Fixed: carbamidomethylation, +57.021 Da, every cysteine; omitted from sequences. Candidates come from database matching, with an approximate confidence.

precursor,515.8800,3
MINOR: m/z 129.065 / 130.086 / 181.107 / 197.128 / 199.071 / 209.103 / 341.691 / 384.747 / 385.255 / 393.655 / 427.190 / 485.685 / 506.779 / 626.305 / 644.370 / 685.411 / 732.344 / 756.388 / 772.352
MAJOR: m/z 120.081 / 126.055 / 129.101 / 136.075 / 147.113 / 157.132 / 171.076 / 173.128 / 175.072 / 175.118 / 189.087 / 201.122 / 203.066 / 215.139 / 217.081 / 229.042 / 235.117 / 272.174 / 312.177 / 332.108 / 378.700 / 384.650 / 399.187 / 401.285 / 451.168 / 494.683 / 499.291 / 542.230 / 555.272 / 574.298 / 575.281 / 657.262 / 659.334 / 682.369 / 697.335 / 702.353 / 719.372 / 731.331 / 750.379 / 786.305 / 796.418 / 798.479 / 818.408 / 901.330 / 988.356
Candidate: ESDILSDEDDDHR, 0.99
Calculated mass: 1544.6227 Da; Mass error: -2.9 ppm; Explained intensity: 35%; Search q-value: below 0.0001; Organism: Homo sapiens; Neutral mass: 1544.618 Da; Residues whose order the peaks leave open: E1-S2
Peaks accounted for:
175.118: y1
189.087: a2
199.071: b2-H2O
217.081: b2
312.177: y2
332.108: b3
384.650: y6-H2O++
393.655: y6++
451.168: y7++
485.685: y8-H2O++
494.683: y8++
542.230: y4
657.262: y5
786.305: y6
901.330: y7
988.356: y8

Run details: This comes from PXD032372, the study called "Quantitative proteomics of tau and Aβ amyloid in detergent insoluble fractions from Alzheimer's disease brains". Derived from Homo sapiens. The sample was digested using trypsin. Note that the data were acquired on Orbitrap Eclipse with HCD fragmentation.